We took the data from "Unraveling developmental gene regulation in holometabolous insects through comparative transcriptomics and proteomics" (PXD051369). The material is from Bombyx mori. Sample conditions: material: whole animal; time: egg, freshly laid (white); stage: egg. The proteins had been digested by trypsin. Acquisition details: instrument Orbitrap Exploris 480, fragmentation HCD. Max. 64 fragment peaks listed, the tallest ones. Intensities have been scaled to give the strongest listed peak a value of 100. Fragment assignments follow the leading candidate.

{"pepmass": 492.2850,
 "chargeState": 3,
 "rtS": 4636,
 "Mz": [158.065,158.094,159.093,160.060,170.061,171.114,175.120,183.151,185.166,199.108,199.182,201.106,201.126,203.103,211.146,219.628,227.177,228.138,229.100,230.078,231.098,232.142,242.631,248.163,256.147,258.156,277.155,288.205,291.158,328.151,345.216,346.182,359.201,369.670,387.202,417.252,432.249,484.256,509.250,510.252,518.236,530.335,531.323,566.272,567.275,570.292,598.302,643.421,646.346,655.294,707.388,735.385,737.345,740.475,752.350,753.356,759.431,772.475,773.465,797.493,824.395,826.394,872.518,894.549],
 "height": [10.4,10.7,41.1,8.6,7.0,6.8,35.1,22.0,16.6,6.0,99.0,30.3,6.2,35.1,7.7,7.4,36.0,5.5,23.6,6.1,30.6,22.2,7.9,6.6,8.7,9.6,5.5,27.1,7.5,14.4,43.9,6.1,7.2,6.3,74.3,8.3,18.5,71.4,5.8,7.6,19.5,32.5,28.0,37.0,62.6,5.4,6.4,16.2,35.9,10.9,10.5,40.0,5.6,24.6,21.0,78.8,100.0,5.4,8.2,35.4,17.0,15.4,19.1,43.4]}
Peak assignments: 158.094 y1-NH3, 175.120 y1, 242.631 b4^2, 258.156 b2, 288.205 y2, 291.158 b5^2, 328.151 internal TEP, 387.202 b3, 417.252 y3, 484.256 b4, 530.335 y4, 643.421 y5, 707.388 a7, 735.385 b7, 740.475 y6, 797.493 y7, 894.549 y8
Best match: RTEPPPGPILELR
Conf.: almost certain
Also possible: -
Precursor mass error: +1.9 ppm; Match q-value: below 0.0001; Observed mass: 1473.833 Da; Order not shown by the fragments: R1-T2